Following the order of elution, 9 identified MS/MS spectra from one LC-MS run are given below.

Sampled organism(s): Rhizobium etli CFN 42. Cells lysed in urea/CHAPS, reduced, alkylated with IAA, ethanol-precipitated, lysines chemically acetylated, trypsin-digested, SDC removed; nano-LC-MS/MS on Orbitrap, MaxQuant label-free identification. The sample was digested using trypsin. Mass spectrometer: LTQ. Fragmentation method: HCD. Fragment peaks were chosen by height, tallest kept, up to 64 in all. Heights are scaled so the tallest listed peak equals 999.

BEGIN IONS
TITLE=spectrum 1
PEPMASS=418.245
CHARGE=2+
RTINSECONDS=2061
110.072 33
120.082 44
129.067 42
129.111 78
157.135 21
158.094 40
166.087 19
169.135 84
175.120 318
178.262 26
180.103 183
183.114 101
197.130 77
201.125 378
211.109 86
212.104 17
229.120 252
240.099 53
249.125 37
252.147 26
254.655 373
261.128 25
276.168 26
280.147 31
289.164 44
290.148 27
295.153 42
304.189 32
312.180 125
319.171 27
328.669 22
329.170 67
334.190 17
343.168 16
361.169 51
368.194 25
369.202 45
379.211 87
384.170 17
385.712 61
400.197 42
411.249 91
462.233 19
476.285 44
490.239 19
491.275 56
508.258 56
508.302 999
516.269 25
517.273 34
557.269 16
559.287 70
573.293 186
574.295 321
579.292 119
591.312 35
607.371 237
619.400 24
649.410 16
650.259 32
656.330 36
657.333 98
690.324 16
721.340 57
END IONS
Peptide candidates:
1. EVVPVHR (0.99)
Modified residues: none
Organism: Rhizobium etli
Measured neutral mass: 834.475 Da
Order not fixed by the main ion series: E1-V2
Peak identities: imm(H) at 110.072; y1-NH3 at 158.094; internal VP-CO at 169.135; y1 at 175.120; internal VP at 197.130; a2 at 201.125; b2-H2O at 211.109; b2 at 229.120; y4^2 at 254.655; y2-NH3 at 295.153; y5^2 at 304.189; y2 at 312.180; internal PVH at 334.190; y3 at 411.249; y4-NH3 at 491.275; y4 at 508.302; y5 at 607.371

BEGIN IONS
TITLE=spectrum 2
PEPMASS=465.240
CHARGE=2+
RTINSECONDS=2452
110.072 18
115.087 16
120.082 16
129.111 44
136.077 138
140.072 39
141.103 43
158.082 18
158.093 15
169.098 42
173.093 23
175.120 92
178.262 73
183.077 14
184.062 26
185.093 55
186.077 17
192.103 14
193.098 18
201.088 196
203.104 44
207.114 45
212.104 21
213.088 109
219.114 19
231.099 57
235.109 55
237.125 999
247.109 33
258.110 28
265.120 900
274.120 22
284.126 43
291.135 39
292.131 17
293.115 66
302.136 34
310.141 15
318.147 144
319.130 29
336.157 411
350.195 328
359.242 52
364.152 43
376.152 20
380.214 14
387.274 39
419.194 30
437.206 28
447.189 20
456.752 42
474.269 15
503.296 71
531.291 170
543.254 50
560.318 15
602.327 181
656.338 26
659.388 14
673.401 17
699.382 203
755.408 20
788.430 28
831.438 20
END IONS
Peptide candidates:
1. ETPAGDALR (0.99)
Modified residues: none
Organism: Rhizobium etli
Measured neutral mass: 928.465 Da
Order not fixed by the main ion series: E1-T2, A7-L8
Peak identities: y1-NH3 at 158.093; y1 at 175.120; a2 at 203.104; b2-H2O at 213.088; b2 at 231.099; b3-H2O at 310.141; y7^2 at 350.195; y3 at 359.242; y4 at 474.269; y5 at 531.291; y6 at 602.327; y7 at 699.382

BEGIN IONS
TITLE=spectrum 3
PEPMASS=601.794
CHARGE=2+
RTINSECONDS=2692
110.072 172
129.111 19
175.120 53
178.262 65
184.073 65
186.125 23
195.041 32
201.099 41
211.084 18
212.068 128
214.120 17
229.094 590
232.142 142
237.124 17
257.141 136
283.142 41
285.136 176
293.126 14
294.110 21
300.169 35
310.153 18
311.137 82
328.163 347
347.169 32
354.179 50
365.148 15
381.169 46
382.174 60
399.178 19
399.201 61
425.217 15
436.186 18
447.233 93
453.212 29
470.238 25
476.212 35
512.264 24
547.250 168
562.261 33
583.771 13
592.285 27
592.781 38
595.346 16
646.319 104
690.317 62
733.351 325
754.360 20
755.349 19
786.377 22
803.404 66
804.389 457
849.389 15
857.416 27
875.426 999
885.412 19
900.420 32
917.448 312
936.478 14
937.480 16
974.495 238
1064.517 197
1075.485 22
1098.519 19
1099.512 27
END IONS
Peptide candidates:
1. NNVAASVAEDGR (0.99)
Modified residues: none
Organism: Rhizobium etli
Measured neutral mass: 1201.573 Da
Order not fixed by the main ion series: none
Peak identities: y1 at 175.120; internal NV-CO at 186.125; a2 at 201.099; b2-H2O at 211.084; b2-NH3 at 212.068; internal NV at 214.120; b2 at 229.094; y2 at 232.142; a3 at 300.169; b3-H2O at 310.153; b3-NH3 at 311.137; b3 at 328.163; y3 at 347.169; b4-NH3 at 382.174; b4 at 399.201; b5-NH3 at 453.212; b5 at 470.238; y4 at 476.212; y5 at 547.250; y6 at 646.319; y7 at 733.351; y8-H2O at 786.377; y8 at 804.389; y9-H2O at 857.416; y9 at 875.426; y10 at 974.495
Probable co-eluting peptide: HFNIQDAGGSR [z=2] - b2 at 285.136; b3 at 399.178; y5 at 447.233; b4 at 512.264; y6 at 562.261; y7 at 690.317; b6 at 755.349; y8 at 803.404; y9 at 917.448; y10 at 1064.517

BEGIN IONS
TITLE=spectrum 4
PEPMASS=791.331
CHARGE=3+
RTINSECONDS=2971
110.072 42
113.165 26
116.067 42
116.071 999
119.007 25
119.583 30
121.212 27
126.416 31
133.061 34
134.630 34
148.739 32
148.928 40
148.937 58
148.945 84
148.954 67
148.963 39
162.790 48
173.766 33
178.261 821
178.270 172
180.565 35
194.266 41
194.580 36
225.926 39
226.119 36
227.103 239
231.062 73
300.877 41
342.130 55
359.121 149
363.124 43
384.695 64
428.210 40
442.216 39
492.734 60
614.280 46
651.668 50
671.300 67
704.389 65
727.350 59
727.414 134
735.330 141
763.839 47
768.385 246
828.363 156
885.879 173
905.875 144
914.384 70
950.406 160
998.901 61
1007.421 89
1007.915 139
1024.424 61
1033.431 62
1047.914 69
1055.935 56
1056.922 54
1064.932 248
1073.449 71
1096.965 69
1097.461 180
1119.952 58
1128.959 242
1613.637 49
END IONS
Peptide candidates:
1. HRDM[Oxidation]IVSEENNQGEDGADDQP (0.99)
Modified residues: oxidation on M4
Organism: Rhizobium etli
Measured neutral mass: 2370.971 Da
Order not fixed by the main ion series: H1-V6, E9-N10, A17-D18
Peak identities: imm(H) at 110.072; y1 at 116.071; y2-H2O at 226.119; y2-NH3 at 227.103; internal DD at 231.062; y3-NH3 at 342.130; internal DDQ at 359.121; b6^2 at 384.695; b7^2 at 428.210; b8^2 at 492.734; b10^2 at 614.280; b11^2 at 671.300; b6-CH4SO at 704.389; b12^2 at 735.330; b13^2 at 763.839; b6 at 768.385; b14^2 at 828.363; b15^2 at 885.879; b16-NH3^2 at 905.875; b16^2 at 914.384; b18-NH3^2 at 998.901; b18^2 at 1007.421; b18^2+i at 1007.915; b19-H2O^2 at 1055.935; b19^2 at 1064.932; b20-H2O^2 at 1119.952; b20^2 at 1128.959

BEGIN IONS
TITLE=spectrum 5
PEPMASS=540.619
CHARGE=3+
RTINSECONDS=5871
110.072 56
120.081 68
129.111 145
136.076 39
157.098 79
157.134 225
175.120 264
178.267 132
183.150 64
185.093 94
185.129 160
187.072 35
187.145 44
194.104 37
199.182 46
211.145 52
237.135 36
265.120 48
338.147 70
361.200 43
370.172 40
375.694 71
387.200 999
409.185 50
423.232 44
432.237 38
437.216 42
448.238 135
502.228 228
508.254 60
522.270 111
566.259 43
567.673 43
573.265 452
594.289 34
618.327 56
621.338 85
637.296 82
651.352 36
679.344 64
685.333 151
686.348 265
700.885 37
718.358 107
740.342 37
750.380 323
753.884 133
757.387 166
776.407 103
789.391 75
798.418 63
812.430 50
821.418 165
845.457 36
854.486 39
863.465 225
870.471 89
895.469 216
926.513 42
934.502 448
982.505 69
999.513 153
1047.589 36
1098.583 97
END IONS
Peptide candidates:
1. IAAEHVELALADPDR (0.99)
Modified residues: none
Organism: Rhizobium etli
Measured neutral mass: 1618.835 Da
Order not fixed by the main ion series: A3-E4, P13-D14
Peak identities: imm(H) at 110.072; a2 at 157.134; y1 at 175.120; b2 at 185.129; internal AD at 187.072; y3^2 at 194.104; internal HV at 237.135; internal AEH at 338.147; y3-NH3 at 370.172; b7^2 at 375.694; y3 at 387.200; internal AAEH at 409.185; b8-H2O^2 at 423.232; b8^2 at 432.237; internal AEHV at 437.216; y4 at 502.228; b5 at 522.270; y5 at 573.265; y11^2 at 618.327; b6 at 621.338; y6 at 686.348; y13^2 at 718.358; b7 at 750.380; y14^2 at 753.884; y7 at 757.387; b8-H2O at 845.457; b8 at 863.465; y8 at 870.471; b9 at 934.502; y9 at 999.513; b10 at 1047.589; y10 at 1098.583

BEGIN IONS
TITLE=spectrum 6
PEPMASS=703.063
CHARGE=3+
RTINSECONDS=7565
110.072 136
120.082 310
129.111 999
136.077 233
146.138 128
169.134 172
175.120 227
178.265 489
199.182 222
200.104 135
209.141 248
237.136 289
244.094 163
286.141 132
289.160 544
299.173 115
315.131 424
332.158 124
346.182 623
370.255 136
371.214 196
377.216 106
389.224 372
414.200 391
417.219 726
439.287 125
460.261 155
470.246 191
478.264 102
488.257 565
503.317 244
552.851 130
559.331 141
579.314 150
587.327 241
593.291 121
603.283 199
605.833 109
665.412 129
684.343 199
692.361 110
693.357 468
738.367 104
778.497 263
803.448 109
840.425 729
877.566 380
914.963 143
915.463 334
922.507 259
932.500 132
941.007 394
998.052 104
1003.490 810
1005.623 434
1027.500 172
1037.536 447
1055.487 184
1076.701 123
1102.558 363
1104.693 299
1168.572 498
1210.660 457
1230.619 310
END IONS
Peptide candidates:
1. IIGRPQLVQVYFNTTTTR (0.99)
Modified residues: none
Organism: Rhizobium etli
Measured neutral mass: 2106.167 Da
Order not fixed by the main ion series: G3-Q6
Peak identities: imm(F) at 120.082; imm(Y) at 136.077; y1 at 175.120; a2 at 199.182; y3 at 377.216; b8^2 at 439.287; y4 at 478.264; b9^2 at 503.317; b10^2 at 552.851; y5 at 579.314; b6 at 665.412; y6 at 693.357; b7 at 778.497; y7 at 840.425; b8 at 877.566; y16-NH3^2 at 932.500; y16^2 at 941.007; y8 at 1003.490; b9 at 1005.623; a10 at 1076.701; y9 at 1102.558; b10 at 1104.693; y10 at 1230.619

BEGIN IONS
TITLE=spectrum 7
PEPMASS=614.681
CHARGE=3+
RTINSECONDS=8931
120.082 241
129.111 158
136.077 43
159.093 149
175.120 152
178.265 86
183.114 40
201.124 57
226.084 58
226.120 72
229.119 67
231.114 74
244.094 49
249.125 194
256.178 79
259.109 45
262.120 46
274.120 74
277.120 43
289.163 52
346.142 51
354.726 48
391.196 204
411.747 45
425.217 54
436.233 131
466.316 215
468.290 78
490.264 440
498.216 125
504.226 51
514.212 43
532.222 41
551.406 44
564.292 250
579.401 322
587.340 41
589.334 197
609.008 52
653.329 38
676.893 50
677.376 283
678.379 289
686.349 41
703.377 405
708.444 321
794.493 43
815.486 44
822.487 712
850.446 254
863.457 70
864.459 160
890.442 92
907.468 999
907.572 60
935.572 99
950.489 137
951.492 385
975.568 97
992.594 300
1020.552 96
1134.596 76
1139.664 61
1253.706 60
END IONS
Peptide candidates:
1. RVPLLENLGFNVVSER (0.99)
Modified residues: none
Organism: Rhizobium etli
Measured neutral mass: 1841.021 Da
Order not fixed by the main ion series: R1-V2, P3-L4, S14-E15
Peak identities: imm(F) at 120.082; y1 at 175.120; internal EN-H2O at 226.084; internal EN at 244.094; b2 at 256.178; internal FN at 262.120; b6^2 at 354.726; y3 at 391.196; b7^2 at 411.747; b4 at 466.316; b8^2 at 468.290; y4 at 490.264; a5 at 551.406; b5 at 579.401; y5 at 589.334; p-NH3^3 at 609.008; b12^2 at 676.893; y6-NH3 at 686.349; y6 at 703.377; b6 at 708.444; a7 at 794.493; b7 at 822.487; y7 at 850.446; y8-NH3 at 890.442; y8 at 907.468; a8 at 907.572; b8 at 935.572; b9-NH3 at 975.568; b9 at 992.594; y9 at 1020.552; y10 at 1134.596; b10 at 1139.664; b11 at 1253.706
Probable co-eluting peptide: EFSWLQFNR [z=2] - b2 at 277.120; y2 at 289.163; y3 at 436.233; y4 at 564.292; y5 at 677.376; y6 at 863.457; y7 at 950.489

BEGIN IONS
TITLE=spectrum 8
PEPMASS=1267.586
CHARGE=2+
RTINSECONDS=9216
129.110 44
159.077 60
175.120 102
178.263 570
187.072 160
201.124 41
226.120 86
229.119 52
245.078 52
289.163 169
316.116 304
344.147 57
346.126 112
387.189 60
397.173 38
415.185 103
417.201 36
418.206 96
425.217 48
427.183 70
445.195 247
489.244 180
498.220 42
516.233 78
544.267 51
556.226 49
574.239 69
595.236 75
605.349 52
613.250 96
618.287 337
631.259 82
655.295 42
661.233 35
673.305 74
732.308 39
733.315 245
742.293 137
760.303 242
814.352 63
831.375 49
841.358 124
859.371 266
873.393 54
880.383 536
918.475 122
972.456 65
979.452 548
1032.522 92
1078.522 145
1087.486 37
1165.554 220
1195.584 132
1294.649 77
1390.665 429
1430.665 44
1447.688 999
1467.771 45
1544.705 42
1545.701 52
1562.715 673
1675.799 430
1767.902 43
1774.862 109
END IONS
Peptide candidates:
1. GEEVTDEVIDGPQSVVFDEAENR (0.99)
Modified residues: none
Organism: Rhizobium etli
Measured neutral mass: 2533.157 Da
Order not fixed by the main ion series: G1-E2, P12-Q13
Peak identities: a2 at 159.077; y1 at 175.120; b2 at 187.072; internal VT at 201.124; internal PQ at 226.120; internal EV at 229.119; internal DE at 245.078; y2 at 289.163; b3 at 316.116; internal DEV at 344.147; internal TDE at 346.126; a4 at 387.189; b4-H2O at 397.173; b4 at 415.185; y3 at 418.206; internal EVTD at 445.195; y4 at 489.244; b5-H2O at 498.220; b5 at 516.233; b6-H2O at 613.250; y5 at 618.287; b6 at 631.259; a7 at 732.308; y6 at 733.315; b7-H2O at 742.293; b7 at 760.303; a8 at 831.375; b8-H2O at 841.358; b8 at 859.371; y7 at 880.383; b9 at 972.456; y8 at 979.452; y9 at 1078.522; b10 at 1087.486; y10 at 1165.554; y12 at 1390.665; y13-NH3 at 1430.665; y13 at 1447.688; y14-H2O at 1544.705; y14-NH3 at 1545.701; y14 at 1562.715; y15 at 1675.799; y16 at 1774.862

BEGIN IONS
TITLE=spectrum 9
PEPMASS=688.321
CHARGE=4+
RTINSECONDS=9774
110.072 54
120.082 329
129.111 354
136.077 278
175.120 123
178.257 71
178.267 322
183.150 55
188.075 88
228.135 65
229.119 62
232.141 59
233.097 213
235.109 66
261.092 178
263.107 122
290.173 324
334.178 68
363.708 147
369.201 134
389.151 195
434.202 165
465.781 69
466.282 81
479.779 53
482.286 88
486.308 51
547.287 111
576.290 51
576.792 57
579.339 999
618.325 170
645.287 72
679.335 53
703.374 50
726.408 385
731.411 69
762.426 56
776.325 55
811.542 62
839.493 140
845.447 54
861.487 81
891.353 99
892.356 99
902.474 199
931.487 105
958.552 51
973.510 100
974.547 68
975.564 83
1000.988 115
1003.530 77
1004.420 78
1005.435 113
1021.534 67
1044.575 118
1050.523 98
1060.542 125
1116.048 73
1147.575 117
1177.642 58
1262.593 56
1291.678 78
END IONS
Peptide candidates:
1. MEQMMVDAFGHGLEDGYLFPIHGR (0.99)
Modified residues: none
Organism: Rhizobium etli
Measured neutral mass: 2749.255 Da
Order not fixed by the main ion series: M1-E2, D7-Y17
Peak identities: imm(H) at 110.072; imm(F) at 120.082; imm(Y) at 136.077; y1 at 175.120; y2 at 232.141; a2 at 233.097; b2 at 261.092; y5^2 at 290.173; internal GYL at 334.178; y6^2 at 363.708; y3 at 369.201; b3 at 389.151; y4 at 482.286; y5 at 579.339; y6 at 726.408; y7 at 839.493; y18^2 at 1000.988; b18-NH3^2 at 1004.420; y19^2 at 1050.523; y20^2 at 1116.048